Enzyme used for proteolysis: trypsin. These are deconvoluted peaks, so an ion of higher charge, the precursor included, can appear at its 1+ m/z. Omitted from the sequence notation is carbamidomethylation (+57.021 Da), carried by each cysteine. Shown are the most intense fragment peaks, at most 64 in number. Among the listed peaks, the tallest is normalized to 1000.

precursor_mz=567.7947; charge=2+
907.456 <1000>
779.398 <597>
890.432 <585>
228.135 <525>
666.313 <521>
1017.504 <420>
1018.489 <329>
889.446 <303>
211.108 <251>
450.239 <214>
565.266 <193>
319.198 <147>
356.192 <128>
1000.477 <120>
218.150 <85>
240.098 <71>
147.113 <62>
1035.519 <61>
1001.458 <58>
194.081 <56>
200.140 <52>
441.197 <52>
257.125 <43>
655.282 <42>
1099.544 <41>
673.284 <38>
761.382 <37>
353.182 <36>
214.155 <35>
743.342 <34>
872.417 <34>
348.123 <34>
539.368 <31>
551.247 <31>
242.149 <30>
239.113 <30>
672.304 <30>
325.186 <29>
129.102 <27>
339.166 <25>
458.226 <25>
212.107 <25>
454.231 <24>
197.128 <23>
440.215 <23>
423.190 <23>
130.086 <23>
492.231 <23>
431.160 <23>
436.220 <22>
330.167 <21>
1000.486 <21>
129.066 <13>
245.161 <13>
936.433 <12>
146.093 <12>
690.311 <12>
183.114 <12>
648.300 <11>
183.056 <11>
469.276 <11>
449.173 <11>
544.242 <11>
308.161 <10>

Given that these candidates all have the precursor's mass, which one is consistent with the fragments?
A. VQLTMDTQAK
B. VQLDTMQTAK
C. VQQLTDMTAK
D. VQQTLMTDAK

Choose C, VQQLTDMTAK. Totals of matched b and y ions: 6 for A, 7 for B, 13 for C and 9 for D.

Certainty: confident
Fragment matches:
129.102 → y1-H2O+
130.086 → y1-NH3+
147.113 → y1+
200.140 → a2+
211.108 → b2-NH3+
214.155 → int QL-CO
218.150 → y2+
228.135 → b2+
242.149 → int QL
257.125 → int QQ
319.198 → y3+
330.167 → int LTD
339.166 → b3-NH3+
348.123 → int TDM
356.192 → b3+
449.173 → int TDMT
450.239 → y4+
454.231 → y8++
458.226 → int QLTD
469.276 → b4+
565.266 → y5+
648.300 → y6-H2O+
666.313 → y6+
761.382 → y7-H2O+
779.398 → y7+
889.446 → y8-H2O+
890.432 → y8-NH3+
907.456 → y8+
1017.504 → y9-H2O+
1018.489 → y9-NH3+
1035.519 → y9+